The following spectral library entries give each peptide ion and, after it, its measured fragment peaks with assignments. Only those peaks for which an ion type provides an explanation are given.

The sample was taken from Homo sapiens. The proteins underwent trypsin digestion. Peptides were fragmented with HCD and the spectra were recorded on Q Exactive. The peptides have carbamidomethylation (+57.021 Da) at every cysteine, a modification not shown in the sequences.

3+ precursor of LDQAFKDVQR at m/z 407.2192
101.071	15	imm Q
120.081	75	imm F
175.119	34	y1
201.123	29	a2
229.118	19	b2
244.093	69	int DQ
303.177	20	y2
315.129	37	int DQA
323.187	15	y5++
396.721	22	y6++
402.245	60	y3
432.240	32	y7++
487.264	39	y8-H2O++
487.756	71	y8-NH3++
517.272	100	y4
553.782	77	y9++
645.366	79	y5
792.434	80	y6
863.471	68	y7
Assignment confidence: almost certain, 99%